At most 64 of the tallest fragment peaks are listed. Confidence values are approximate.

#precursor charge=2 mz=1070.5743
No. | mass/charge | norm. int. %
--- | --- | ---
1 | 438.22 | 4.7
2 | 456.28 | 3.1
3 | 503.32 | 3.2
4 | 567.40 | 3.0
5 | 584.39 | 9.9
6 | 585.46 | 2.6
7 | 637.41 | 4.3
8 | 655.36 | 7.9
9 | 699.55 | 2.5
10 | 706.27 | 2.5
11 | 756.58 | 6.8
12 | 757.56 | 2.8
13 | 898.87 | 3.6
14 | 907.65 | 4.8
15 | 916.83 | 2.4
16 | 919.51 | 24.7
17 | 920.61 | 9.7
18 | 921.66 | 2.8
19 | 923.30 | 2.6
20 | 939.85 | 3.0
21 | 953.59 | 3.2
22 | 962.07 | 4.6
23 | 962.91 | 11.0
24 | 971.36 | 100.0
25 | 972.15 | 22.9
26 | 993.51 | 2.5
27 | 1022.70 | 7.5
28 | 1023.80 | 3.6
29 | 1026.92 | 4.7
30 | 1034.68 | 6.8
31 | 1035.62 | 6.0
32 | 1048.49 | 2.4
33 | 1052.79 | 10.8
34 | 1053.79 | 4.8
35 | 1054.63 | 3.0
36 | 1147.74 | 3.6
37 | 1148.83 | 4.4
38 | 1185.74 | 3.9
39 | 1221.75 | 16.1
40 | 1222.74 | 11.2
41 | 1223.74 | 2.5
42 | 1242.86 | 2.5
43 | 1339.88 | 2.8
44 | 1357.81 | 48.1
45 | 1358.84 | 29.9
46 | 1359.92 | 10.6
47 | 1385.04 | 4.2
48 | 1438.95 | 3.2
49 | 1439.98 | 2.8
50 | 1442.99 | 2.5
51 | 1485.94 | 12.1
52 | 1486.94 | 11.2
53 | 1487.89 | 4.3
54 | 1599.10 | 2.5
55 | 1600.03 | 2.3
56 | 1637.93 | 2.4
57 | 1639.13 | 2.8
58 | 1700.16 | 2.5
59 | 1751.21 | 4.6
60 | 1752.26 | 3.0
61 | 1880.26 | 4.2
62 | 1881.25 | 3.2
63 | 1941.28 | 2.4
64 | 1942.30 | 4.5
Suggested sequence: AQPGSTIKPILDYGPVIENK, 99%
Molecular formula: C97H158N24O30
Monoisotopic mass: 2139.1576 Da
Precursor error: -11.0 ppm
Intensity explained: 68%
Bond coverage: 13 of 19
Protein match: Penicillin-binding protein 1A/1B (ponA, P39793)
Organism: Bacillus subtilis
Neutral mass: 2139.134 Da
Annotated peaks: 503.32 = y4, 699.55 = y6, 756.58 = y7, 919.51 = y8, 1034.68 = y9, 1147.74 = y10, 1357.81 = y12, 1485.94 = y13, 1599.10 = y14, 1700.16 = y15, 1941.28 = y18, 971.36 = y18^2, 655.36 = b7, 993.51 = b10, 1221.75 = b12, 1637.93 = b16, 1751.21 = b17, 1880.26 = b18, 584.39 = y5-H2O, 1242.86 = y11-H2O, 1339.88 = y12-H2O, 637.41 = b7-H2O, 757.56 = y7 M+1, 920.61 = y8 M+1, 1222.74 = b12 M+1, 1358.84 = y12 M+1, 1486.94 = y13 M+1, 1600.03 = y14 M+1, 1752.26 = b17 M+1, 1881.25 = b18 M+1

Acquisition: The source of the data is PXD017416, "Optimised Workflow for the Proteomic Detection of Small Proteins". Sample source (organism): Bacillus subtilis subsp. subtilis str. 168. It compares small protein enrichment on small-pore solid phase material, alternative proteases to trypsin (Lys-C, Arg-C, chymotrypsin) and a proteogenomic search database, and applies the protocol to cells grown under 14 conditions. Recorded for this sample: strain: 168 trp+; material: cells (intracellular proteins); extract: Arg-C digest; method: LTQ Orbitrap Elite, CID. The peptides come from proteins digested with trypsin. Ion dissociation was performed by CID. Fragment tolerance: 0.5 m/z.